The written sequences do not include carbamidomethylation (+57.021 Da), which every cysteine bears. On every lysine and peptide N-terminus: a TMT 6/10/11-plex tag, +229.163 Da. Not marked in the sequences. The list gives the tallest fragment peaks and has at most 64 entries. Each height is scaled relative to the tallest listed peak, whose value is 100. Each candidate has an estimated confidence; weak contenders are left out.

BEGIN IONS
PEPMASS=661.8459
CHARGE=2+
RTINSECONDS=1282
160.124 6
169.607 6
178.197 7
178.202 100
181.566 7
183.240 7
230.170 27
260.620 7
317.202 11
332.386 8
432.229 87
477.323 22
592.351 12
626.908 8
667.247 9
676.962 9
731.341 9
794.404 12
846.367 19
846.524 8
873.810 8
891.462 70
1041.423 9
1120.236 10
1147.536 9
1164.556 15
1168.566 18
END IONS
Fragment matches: {"y2": 477.323, "y3": 592.351, "y5": 794.404, "y6": 891.462, "b1": 317.202, "b2": 432.229, "b5": 731.341, "b6": 846.367, "cleaved tag": 230.170}
Assignment: SDPSDDTK
Reliability: 0.98
Calculated mass: 1321.6767 Da
Precursor error: +0.4 ppm
Share of listed intensity explained: 52%
Observed mass: 1321.677 Da
Cleavage: one end was not made by the enzyme

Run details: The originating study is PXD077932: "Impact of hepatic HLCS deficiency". This sample is of Mus musculus origin. Conditions of this sample: run type: fraction series; material: liver; genotype: Hlcs floxed; time: 24 h fasted; tmt mix: eGFP-injected control and iCre-injected Hlcs liver knockout; fraction: 6. Cleavage enzyme: trypsin. For these measurements the instrument was Orbitrap Fusion Lumos and fragmentation was done by HCD.